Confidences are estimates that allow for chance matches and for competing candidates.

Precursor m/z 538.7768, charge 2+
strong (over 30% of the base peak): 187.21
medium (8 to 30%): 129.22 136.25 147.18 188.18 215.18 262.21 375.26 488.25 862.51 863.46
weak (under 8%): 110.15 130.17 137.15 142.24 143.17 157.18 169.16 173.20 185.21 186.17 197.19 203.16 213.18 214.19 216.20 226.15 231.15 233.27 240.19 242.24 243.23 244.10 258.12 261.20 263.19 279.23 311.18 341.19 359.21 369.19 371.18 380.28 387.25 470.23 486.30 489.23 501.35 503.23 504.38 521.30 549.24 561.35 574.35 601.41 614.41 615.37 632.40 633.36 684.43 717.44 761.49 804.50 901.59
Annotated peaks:
129.22	y(1)-18
147.18	y(1)
187.21	a(2)
197.19	b(2)-18
215.18	b(2)
262.21	y(2)
375.26	y(3)
486.30	y(4)-18
488.25	y(8)(2+)
504.38	y(4)
614.41	y(5)-18
615.37	y(5)-17
632.40	y(5)
633.36	y(5) 13C
684.43	b(6)-18
761.49	y(6)
862.51	y(7)
863.46	y(7) 13C
Hits:
1) TLTEQEIDK [0.99]
PTMs: none
Chemical formula: C45H77N11O19
Calculated monoisotopic mass: 1075.5397 Da
Species: Apis mellifera
Order not shown by the fragments: none

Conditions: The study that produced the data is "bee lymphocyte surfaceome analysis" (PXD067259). Taxon: Apis mellifera. Sample conditions: material: hemocytes; extract: cell-surface tryptic shaving peptides. Protein cleavage by trypsin. The spectra come from Orbitrap Exploris 240, and fragmentation was by HCD. Expect fragment mass errors of up to 0.5 m/z.